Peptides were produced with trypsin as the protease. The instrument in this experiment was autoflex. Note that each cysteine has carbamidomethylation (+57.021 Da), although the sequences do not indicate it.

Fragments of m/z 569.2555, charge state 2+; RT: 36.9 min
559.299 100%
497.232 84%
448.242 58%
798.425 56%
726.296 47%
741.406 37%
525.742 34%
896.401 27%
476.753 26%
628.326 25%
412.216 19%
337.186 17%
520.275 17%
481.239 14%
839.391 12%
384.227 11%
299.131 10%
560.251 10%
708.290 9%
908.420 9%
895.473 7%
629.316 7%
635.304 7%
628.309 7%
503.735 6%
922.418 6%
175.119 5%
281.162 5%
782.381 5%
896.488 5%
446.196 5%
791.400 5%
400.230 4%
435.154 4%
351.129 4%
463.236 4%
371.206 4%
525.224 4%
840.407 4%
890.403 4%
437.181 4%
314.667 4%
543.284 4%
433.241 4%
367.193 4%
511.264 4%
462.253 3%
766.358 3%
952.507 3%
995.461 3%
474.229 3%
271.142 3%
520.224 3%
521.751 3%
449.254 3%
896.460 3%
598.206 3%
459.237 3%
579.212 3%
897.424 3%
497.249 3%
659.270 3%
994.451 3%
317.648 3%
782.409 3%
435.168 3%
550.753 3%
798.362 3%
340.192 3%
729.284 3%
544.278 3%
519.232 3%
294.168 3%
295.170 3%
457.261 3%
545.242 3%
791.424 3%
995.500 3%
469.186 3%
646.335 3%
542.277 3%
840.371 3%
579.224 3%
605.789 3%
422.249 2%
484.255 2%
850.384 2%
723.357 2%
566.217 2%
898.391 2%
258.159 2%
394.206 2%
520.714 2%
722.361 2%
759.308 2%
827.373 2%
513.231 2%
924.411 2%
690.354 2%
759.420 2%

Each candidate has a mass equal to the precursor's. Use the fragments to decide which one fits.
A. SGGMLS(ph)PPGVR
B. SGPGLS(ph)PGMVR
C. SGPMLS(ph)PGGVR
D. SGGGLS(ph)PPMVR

It's B: SGPGLS(ph)PGMVR. b and y ions matched: 3 for A, 11 for B, 4 for C and 3 for D.

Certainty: very high, 99%
Fragment matches:
- 175.119: y1
- 299.131: b4
- 314.667: y6-H3PO4^2+
- 371.206: y7-H3PO4^2+
- 394.206: b5-H2O
- 412.216: b5
- 448.242: y9-H3PO4^2+
- 462.253: y4
- 476.753: y10-H3PO4^2+
- 481.239: b6-H3PO4
- 497.232: y9^2+
- 520.275: precursor-H3PO4^2+
- 525.742: y10^2+
- 542.277: y5-NH3
- 559.299: y5
- 560.251: precursor-H2O^2+
- 579.212: b6
- 628.326: y6-H3PO4
- 635.304: b8-H3PO4
- 708.290: y6-H2O
- 726.296: y6
- 741.406: y7-H3PO4
- 766.358: b9-H3PO4
- 798.425: y8-H3PO4
- 839.391: y7
- 895.473: y9-H3PO4
- 896.401: y8
- 952.507: y10-H3PO4